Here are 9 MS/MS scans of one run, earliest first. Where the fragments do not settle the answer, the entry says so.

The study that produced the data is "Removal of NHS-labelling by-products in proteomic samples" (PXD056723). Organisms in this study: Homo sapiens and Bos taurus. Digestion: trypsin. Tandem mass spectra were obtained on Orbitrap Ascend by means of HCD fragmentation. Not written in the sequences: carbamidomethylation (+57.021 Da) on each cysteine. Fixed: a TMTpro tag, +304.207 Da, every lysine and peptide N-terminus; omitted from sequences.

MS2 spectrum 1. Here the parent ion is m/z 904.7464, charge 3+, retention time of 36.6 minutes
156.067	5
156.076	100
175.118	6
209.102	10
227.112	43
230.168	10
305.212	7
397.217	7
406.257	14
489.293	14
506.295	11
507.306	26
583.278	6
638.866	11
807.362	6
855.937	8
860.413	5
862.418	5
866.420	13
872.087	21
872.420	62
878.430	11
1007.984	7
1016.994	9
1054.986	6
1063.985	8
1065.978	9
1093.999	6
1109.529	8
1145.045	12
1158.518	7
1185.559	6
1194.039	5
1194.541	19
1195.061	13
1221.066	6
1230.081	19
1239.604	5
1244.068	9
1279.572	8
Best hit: TTPPPGRPPAPSS[+79.9663]EEEDGEAVAH
ID confidence: low
Lower-ranked matches: TTPPPGRPPAPS[+79.9663]SEEEDGEAVAH (low)
Matched peaks under the best match:
y1: 156.076
y2-18: 209.102
y2: 227.112
tag ion: 305.212
y4: 397.217
b1: 406.257
b2-18: 489.293
b7^2: 506.295
b2: 507.306
y6: 583.278
b10^2: 638.866
precursor-98^3: 872.087
precursor-98^3 M+1: 872.420
b18^2: 1093.999
b19-98^2: 1109.529
b20-98^2: 1145.045
b19^2: 1158.518
b20^2: 1194.039

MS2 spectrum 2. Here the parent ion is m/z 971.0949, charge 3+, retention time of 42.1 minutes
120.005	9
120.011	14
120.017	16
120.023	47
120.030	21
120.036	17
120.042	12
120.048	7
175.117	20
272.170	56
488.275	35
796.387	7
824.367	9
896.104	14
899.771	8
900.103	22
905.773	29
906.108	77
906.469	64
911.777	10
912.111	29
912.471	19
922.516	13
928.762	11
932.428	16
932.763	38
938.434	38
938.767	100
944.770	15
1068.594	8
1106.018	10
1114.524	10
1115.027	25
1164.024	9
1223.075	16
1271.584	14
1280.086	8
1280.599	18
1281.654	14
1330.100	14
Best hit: GGS[+79.9663]PIIQEPEEPSEHREESS[+79.9663]PR
ID confidence: low
Lower-ranked matches: GGS[+79.9663]PIIQEPEEPS[+79.9663]EHREESSPR (very low)
Matched peaks under the best match:
y1: 175.117
y2: 272.170
b3-98: 488.275
b5: 796.387
y14-98^2: 824.367
precursor-98^3: 938.434
precursor-98^3 M+1: 938.767
b8-98: 1068.594
y19-98^2: 1114.524
y19-98^2 M+1: 1115.027
b20-98^2: 1271.584

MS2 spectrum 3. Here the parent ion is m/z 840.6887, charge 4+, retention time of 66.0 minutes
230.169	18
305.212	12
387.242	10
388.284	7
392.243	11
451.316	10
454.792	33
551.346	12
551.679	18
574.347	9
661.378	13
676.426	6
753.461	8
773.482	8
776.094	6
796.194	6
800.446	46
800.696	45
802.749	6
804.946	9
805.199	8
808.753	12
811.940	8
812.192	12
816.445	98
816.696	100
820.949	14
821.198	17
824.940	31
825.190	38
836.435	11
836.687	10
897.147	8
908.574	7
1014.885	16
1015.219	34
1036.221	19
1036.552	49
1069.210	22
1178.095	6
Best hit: SISS[+79.9663]PSVSSETM[+15.9949]DKPVDLSTRK
ID confidence: very low
Lower-ranked matches: SIS[+79.9663]SPSVSSETM[+15.9949]DKPVDLSTRK (very low)
Matched peaks under the best match:
tag ion: 305.212
b1: 392.243
y1: 451.316
y5^2: 454.792
y9^3: 551.346
y9^3 M+1: 551.679
b3-18: 574.347
b4-98: 661.378
precursor-17^4: 836.435
precursor-17^4 M+1: 836.687
y5: 908.574

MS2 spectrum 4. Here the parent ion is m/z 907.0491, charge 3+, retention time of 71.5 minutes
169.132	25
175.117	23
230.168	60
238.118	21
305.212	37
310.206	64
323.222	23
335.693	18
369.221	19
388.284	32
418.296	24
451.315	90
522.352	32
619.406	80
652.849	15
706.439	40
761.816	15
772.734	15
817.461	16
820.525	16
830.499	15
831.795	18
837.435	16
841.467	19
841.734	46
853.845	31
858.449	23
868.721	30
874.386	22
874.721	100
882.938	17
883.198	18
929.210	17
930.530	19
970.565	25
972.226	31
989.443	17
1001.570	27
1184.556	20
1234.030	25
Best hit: LHDFLAHS[+79.9663]S[+79.9663]EESEETSSPPR
ID confidence: low
Lower-ranked matches: LHDFLAHSSEESEETS[+79.9663]S[+79.9663]PPR (very low); LHDFLAHS[+79.9663]SEESEETSS[+79.9663]PPR (very low); LHDFLAHSSEES[+79.9663]EETSS[+79.9663]PPR (very low)
Matched peaks under the best match:
y1: 175.117
tag ion: 305.212
b3^2: 335.693
y3: 369.221
b1: 418.296
precursor-98^3: 874.386
b5: 930.530
y9: 989.443
b6: 1001.570

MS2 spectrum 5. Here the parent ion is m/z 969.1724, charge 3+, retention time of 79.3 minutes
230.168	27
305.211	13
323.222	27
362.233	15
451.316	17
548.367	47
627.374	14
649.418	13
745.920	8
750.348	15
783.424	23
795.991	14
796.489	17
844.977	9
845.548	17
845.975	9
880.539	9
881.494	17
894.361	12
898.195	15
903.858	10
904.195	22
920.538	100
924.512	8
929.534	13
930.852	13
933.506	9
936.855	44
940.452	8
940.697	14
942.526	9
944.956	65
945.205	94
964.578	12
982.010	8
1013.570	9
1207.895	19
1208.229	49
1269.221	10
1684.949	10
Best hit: GPPASS[+79.9663]PAPAPKFS[+79.9663]PVTPK
ID confidence: medium
Lower-ranked matches: GPPAS[+79.9663]SPAPAPKFS[+79.9663]PVTPK (very low)
Matched peaks under the best match:
tag ion: 305.211
b1: 362.233
y1: 451.316
y2: 548.367
b4: 627.374
y3: 649.418
b6-98: 783.424
y9-98^2: 795.991
y9-98^2 M+1: 796.489
y9^2: 844.977
b14-98^2: 982.010

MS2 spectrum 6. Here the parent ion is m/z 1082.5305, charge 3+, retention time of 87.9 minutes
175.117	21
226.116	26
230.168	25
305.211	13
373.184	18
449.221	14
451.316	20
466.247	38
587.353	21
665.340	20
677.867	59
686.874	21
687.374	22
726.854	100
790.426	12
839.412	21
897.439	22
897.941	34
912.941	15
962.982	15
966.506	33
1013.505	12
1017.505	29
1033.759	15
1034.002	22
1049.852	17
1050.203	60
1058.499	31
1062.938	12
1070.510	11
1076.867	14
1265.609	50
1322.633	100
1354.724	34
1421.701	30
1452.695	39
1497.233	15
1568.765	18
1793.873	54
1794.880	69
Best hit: RGS[+79.9663]GSALGGPLDPQFVGPSDTSLGAAPGHR
ID confidence: low
Lower-ranked matches: RGSGS[+79.9663]ALGGPLDPQFVGPSDTSLGAAPGHR (very low)
Matched peaks under the best match:
y1: 175.117
int. PQ: 226.116
tag ion: 305.211
int. PQF: 373.184
y4-17: 449.221
y4: 466.247
b3-98: 587.353
y7: 665.340
b12-98^2: 677.867
b12^2: 726.854
b14-98^2: 790.426
b14^2: 839.412
y18^2: 897.439
y18^2 M+1: 897.941
b15^2: 912.941
y10: 966.506
b7: 1013.505
b8: 1070.510
y13: 1265.609
y14: 1322.633
b12-98: 1354.724
y15: 1421.701
b12: 1452.695
y16: 1568.765
y18: 1793.873
y18 M+1: 1794.880

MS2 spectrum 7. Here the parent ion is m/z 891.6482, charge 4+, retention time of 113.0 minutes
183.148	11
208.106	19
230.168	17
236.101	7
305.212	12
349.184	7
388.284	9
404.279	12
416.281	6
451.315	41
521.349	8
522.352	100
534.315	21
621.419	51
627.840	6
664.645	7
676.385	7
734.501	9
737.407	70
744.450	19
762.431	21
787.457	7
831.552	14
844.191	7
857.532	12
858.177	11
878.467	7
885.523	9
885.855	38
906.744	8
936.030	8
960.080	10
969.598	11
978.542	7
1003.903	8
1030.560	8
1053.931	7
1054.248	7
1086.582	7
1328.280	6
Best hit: SAAPLIICPM[+15.9949]SGIDGFSGHVGNHGHSMETS[+79.9663]P
ID confidence: very low
Lower-ranked matches: SAAPLIICPM[+15.9949]SGIDGFSGHVGNHGHS[+79.9663]METSP (very low); SAAPLIICPM[+15.9949]SGIDGFS[+79.9663]GHVGNHGHSMETSP (very low); SAAPLIICPM[+15.9949]S[+79.9663]GIDGFSGHVGNHGHSMETSP (very low)
Matched peaks under the best match:
tag ion: 305.212
b3: 534.315
b5: 744.450
b6: 857.532

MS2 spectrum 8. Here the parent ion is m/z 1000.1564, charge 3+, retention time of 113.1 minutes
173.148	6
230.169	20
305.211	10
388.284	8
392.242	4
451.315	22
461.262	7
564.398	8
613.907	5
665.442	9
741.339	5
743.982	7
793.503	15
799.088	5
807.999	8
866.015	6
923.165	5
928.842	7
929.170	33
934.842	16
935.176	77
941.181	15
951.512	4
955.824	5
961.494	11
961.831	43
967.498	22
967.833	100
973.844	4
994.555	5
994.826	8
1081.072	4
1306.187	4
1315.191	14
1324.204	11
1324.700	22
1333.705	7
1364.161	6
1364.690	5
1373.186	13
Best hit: SS[+79.9663]LS[+79.9663]GDEEDELFKGATLK
ID confidence: fairly high
Modifications: phosphorylation on S2 and phosphorylation on S4
Matched intensity: 20%
Residues whose order the peaks leave open: S2-D6, E7-D9, E10-K13, G14-A15
Matched peaks:
tag ion: 305.211
b1: 392.242
y1: 451.315
b2-98: 461.262
y2: 564.398
y3: 665.442
b4-98: 741.339
y5: 793.503
y9^2: 807.999
precursor-98^3: 967.498
y12^2: 994.555

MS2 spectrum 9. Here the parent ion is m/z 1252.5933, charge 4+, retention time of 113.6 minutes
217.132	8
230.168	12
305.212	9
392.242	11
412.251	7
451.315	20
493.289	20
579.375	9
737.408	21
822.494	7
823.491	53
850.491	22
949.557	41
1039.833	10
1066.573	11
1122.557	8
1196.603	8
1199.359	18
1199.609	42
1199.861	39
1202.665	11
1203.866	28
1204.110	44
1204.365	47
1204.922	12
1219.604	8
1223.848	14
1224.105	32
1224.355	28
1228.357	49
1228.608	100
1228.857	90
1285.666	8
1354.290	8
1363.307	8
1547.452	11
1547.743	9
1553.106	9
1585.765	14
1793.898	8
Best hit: STPFIVPSS[+79.9663]PTEQEGRQDKPMDTSVLS[+79.9663]EEGGEPFQK
ID confidence: very low
Lower-ranked matches: STPFIVPSS[+79.9663]PTEQEGRQDKPMDTS[+79.9663]VLSEEGGEPFQK (very low); STPFIVPSS[+79.9663]PTEQEGRQDKPMDT[+79.9663]SVLSEEGGEPFQK (very low); STPFIVPS[+79.9663]SPTEQEGRQDKPMDTSVLS[+79.9663]EEGGEPFQK (very low)
Matched peaks under the best match:
tag ion: 305.212
b1: 392.242
y4^2: 412.251
y1: 451.315
b2: 493.289
y2: 579.375
b4: 737.408
a5: 822.494
y4: 823.491
b5: 850.491
b6: 949.557
y7: 1066.573
b9-98: 1202.665
y14-98: 1793.898